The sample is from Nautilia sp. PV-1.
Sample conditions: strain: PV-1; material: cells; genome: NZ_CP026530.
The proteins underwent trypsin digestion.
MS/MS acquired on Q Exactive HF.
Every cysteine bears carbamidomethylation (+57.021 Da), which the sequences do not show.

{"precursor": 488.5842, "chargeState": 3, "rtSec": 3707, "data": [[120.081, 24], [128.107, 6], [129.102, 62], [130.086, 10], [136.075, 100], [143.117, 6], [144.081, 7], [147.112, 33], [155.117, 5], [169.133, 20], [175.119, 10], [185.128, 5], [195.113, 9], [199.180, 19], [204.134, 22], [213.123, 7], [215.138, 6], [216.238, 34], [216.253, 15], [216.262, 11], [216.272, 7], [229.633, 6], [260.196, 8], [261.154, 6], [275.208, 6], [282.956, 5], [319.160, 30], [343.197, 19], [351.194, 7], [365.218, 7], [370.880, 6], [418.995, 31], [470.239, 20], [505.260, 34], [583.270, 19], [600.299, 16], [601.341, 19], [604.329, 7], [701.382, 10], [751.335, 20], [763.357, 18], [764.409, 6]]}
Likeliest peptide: KDEINYPVSVN(deam)GK (confidence 99%)
PTMs: deamidation on N11; Molecular formula: C64H102N16O23; Calculated mass: 1462.7304 Da; Error: +0.3 ppm; Matched intensity: 51%; Bond coverage: 7 of 12; Protein: Leucine--tRNA ligase (leuS, B9L687); Location: 757-769; Precursor neutral mass: 1462.731 Da
Fragment ions:
129.10,y1-H2O
130.09,y1-NH3
136.08,imm(Y)
147.11,y1
204.13,y2
319.16,y3
351.19,y7^2+
505.26,y5
583.27,b5-NH3
600.30,b5
604.33,y6
701.38,y7
763.36,b6